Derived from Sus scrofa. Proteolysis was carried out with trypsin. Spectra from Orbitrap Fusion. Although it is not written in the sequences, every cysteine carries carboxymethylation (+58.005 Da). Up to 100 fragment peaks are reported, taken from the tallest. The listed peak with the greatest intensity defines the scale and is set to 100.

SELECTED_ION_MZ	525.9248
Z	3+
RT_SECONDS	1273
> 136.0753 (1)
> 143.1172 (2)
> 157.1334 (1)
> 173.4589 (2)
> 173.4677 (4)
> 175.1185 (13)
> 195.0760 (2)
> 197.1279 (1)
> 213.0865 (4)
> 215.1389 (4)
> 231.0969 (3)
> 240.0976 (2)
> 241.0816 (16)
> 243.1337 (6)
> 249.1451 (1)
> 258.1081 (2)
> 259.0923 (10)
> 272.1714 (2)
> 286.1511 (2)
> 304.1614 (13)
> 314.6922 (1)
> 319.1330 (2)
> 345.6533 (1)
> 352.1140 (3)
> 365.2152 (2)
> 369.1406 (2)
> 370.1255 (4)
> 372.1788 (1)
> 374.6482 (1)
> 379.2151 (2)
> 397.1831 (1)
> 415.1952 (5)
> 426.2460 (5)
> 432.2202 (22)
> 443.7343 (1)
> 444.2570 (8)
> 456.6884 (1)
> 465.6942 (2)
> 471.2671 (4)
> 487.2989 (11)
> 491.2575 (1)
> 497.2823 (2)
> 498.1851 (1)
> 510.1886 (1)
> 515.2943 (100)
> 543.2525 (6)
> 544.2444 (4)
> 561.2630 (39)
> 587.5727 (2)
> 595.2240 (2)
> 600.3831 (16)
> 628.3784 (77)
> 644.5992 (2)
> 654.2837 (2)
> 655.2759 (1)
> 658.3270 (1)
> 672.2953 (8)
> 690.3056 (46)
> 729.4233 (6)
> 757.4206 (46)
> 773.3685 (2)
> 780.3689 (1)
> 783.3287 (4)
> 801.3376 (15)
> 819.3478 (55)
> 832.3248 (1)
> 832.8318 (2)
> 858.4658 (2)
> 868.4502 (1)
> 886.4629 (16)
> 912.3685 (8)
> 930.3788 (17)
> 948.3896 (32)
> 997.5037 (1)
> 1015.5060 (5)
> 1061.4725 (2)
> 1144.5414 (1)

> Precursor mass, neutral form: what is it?
1574.753 Da; that is (m/z − 1.00728) times 3.

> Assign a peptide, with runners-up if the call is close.
RVSTALEEEEQER
Posterior probability: 99%
Close rivals: -

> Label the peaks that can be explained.
175.1185 → y1
215.1389 → internal LE-CO
231.0969 → internal EE-CO
240.0976 → internal EQ-H2O
241.0816 → internal EE-H2O
243.1337 → internal LE
249.1451 → b5-H2O^2
258.1081 → internal EQ
259.0923 → internal EE
286.1511 → y2-H2O
304.1614 → y2
314.6922 → b6^2
345.6533 → y5^2
372.1788 → internal LEE
379.2151 → b7^2
415.1952 → y3-NH3
426.2460 → b4-H2O
432.2202 → y3
443.7343 → b8^2
444.2570 → b4
465.6942 → y7-H2O^2
487.2989 → a5
497.2823 → b5-H2O
515.2943 → b5
543.2525 → y4-H2O
561.2630 → y4
600.3831 → a6
628.3784 → b6
672.2953 → y5-H2O
690.3056 → y5
729.4233 → a7
757.4206 → b7
801.3376 → y6-H2O
819.3478 → y6
858.4658 → a8
868.4502 → b8-H2O
886.4629 → b8
930.3788 → y7-H2O
948.3896 → y7
997.5037 → b9-H2O
1015.5060 → b9
1061.4725 → y8
1144.5414 → b10

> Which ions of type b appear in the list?
b4, b5, b6, b7, b8, b9 and b10.

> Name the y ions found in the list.
y1, y2, y3, y4, y5, y6, y7 and y8.

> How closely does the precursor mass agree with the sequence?
The mass error is -0.7 ppm, as the calculated m/z is 525.9252.

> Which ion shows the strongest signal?
The peak at m/z 515.2943 comes from b5, that is, the first 5 residues (RVSTA), charge 1+.